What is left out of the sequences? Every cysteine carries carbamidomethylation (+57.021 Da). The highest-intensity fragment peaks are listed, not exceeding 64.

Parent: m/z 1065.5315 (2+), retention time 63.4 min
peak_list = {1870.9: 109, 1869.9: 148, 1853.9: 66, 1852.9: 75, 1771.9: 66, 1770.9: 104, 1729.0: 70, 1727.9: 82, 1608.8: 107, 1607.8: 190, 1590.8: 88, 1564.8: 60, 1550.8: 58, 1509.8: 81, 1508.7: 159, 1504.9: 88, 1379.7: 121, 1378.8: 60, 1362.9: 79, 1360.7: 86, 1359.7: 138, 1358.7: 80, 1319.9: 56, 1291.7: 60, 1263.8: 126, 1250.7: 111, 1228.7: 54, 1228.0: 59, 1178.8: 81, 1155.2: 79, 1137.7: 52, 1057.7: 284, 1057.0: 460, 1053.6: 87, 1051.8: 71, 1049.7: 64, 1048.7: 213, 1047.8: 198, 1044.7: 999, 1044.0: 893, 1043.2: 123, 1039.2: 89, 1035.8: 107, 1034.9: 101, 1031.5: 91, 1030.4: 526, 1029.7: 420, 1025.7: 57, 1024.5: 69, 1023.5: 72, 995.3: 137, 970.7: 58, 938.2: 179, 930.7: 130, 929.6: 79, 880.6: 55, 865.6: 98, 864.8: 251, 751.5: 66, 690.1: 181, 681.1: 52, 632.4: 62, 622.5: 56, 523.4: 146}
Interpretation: [Carbamyl]-FLYLGDDRNIEEVYVGGK (moderate)
Interpreted peaks: 523.4 -> y5; 622.5 -> y6; 632.4 -> y11^2+; 681.1 -> y12-H2O^2+; 690.1 -> y12^2+; 751.5 -> y7; 880.6 -> y8; 970.7 -> y17^2+; 1023.5 -> b8; 1057.0 -> precursor-H2O^2+; 1137.7 -> b9; 1250.7 -> b10; 1263.8 -> y11; 1378.8 -> y12; 1379.7 -> b11; 1508.7 -> b12; 1509.8 -> b12 M+1; 1550.8 -> y14; 1590.8 -> b13-NH3; 1607.8 -> b13; 1608.8 -> b13 M+1; 1770.9 -> b14; 1771.9 -> b14 M+1; 1852.9 -> b15-NH3; 1853.9 -> b15-NH3 M+1; 1869.9 -> b15; 1870.9 -> b15 M+1

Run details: The sample was obtained from Mus musculus. Protease: trypsin. Fragmentation was carried out by CID, with Orbitrap Fusion ETD as the instrument. Fragment m/z values are accurate only to about 0.5.